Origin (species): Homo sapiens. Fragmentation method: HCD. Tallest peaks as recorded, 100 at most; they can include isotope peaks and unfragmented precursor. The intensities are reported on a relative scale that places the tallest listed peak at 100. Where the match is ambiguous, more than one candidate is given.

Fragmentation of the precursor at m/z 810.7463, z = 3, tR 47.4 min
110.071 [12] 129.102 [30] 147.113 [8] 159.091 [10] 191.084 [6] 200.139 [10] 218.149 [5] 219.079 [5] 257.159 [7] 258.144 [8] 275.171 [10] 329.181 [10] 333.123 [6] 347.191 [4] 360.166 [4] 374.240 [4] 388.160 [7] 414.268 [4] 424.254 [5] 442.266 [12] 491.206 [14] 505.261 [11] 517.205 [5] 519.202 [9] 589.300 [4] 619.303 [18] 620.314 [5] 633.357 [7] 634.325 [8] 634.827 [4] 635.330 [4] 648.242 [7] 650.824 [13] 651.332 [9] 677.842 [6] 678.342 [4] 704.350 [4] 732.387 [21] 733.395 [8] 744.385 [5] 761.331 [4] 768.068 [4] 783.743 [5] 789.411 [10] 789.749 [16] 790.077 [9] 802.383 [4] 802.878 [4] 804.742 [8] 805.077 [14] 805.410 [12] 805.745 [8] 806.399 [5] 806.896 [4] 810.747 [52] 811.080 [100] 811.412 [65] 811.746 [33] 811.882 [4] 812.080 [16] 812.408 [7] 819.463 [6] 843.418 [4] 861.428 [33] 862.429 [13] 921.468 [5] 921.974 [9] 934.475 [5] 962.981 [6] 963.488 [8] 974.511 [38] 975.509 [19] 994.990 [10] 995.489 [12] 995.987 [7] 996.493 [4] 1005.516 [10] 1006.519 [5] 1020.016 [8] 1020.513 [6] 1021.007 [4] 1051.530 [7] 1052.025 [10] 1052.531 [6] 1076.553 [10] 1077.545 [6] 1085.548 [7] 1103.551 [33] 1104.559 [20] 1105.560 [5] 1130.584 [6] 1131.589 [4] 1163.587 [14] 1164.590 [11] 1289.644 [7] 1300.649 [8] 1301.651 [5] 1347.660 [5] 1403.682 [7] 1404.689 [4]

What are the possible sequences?
#1 Q(+0.98)SKIMGGNSILHSAADSVTSAVQK (95%)

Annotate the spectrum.
110.071 imm H; 129.102 y1-H2O; 147.113 y1; 257.159 y2-H2O; 258.144 y2-NH3; 275.171 y2; 374.240 y3; 589.300 b5; 633.357 y6; 634.325 b12++; 634.827 b12++ 13C; 635.330 b12++ 13C2; 650.824 y13++; 651.332 y13++ 13C; 677.842 b13++; 678.342 b13++ 13C; 704.350 b14-H2O++; 804.742 prec-H2O+++; 805.077 prec-H2O+++ 13C; 805.410 prec-H2O+++ 13C2; 805.745 prec-H2O+++ 13C3; 806.399 b16++; 806.896 b16++ 13C; 810.747 prec+++; 811.080 prec+++ 13C; 811.412 prec+++ 13C2; 811.746 prec+++ 13C3; 819.463 y8; 921.468 y19++; 921.974 y19++ 13C; 934.475 y9; 1005.516 y10; 1006.519 y10 13C; 1076.553 y11; 1130.584 b11; 1131.589 b11 13C; 1163.587 y12; 1164.590 y12 13C; 1300.649 y13; 1301.651 y13 13C

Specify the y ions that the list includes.
y1, y2, y3, y6, y8, y9, y10, y11, y12, y13 and y19.

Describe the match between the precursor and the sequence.
Calc. m/z 810.7480, error -2.0 ppm.